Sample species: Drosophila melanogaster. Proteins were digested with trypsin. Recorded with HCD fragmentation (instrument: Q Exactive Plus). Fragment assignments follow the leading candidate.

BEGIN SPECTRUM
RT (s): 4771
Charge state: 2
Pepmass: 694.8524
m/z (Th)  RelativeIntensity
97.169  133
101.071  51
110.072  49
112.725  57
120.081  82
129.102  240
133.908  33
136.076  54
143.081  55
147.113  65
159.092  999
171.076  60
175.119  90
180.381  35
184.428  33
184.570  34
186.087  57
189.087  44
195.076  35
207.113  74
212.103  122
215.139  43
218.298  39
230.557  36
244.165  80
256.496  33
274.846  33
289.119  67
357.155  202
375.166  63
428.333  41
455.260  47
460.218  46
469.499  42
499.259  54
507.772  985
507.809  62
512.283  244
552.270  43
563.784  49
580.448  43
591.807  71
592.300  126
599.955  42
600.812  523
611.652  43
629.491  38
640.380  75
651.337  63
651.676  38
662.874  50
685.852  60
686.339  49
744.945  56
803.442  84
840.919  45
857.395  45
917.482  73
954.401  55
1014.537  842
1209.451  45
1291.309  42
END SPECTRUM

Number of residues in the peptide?
It contains 13 residues.

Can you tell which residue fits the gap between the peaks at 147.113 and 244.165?
The match is proline (P): gap 97.052, residue mass 97.053.

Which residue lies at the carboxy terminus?
K = lysine.

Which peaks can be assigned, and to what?
129.10 (y1-H2O); 136.08 (imm(Y)); 147.11 (y1); 159.09 (imm(W)); 171.08 (b2-H2O); 189.09 (b2); 212.10 (internal PN); 244.17 (y2); 357.16 (b3-H2O); 375.17 (b3); 455.26 (y5); 499.26 (y10-NH3 2+); 507.77 (y10 2+); 512.28 (y6); 592.30 (y11-NH3 2+); 600.81 (y11 2+); 640.38 (y7); 651.34 (y12 2+); 685.85 (parent-H2O 2+); 686.34 (parent-NH3 2+); 803.44 (y8); 917.48 (y9); 1014.54 (y10)

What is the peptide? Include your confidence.
1) STWPNYKGPGGPK: very high

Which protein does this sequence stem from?
Unconventional myosin IC (Myo61F, Q23979), residues 651 to 663; the same sequence is also encoded elsewhere (other genes: 1).

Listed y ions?
y1, y2, y5, y6, y7, y8, y9, y10, y11 and y12.

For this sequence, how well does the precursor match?
From the calculated m/z, 694.8515, an error of +1.3 ppm follows.

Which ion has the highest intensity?
The peak at m/z 159.092 comes from imm(W), that is, the immonium ion of tryptophan.